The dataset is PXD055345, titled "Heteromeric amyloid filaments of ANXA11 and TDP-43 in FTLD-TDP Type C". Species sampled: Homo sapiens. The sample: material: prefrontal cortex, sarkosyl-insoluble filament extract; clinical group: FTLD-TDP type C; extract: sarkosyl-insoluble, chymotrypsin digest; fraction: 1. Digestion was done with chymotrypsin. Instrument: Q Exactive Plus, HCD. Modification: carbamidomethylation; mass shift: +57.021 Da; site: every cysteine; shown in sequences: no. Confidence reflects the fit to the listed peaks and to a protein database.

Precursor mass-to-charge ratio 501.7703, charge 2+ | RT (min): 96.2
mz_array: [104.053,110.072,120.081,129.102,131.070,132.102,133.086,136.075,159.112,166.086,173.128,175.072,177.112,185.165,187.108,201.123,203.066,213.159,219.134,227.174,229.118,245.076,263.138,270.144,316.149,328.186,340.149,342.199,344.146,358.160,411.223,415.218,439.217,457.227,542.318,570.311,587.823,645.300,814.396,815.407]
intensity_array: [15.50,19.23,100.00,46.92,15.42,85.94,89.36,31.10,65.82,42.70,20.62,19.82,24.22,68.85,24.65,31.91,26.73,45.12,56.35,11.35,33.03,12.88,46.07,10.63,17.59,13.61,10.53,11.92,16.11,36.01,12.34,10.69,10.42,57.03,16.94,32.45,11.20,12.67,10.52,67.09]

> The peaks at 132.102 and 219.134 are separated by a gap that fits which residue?
Taking the difference yields 87.032, in agreement with serine (S), residue mass 87.032.

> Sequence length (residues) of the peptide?
The peptide has 9 residues.

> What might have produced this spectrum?
LVEDLVDSL
Chance of being right: 0.99
Could also be: n/a

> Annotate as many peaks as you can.
y1	132.102
a2	185.165
y2-H2O	201.123
b2	213.159
y2	219.134
y3-H2O	316.149
DLV internal	328.186
EDL-H2O internal	340.149
b3	342.199
VED internal	344.146
EDL internal	358.160
y4-H2O	415.218
b4-H2O	439.217
b4	457.227
a5	542.318
b5	570.311

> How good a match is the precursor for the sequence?
Calculated m/z 501.7713 implies an error of -2.0 ppm.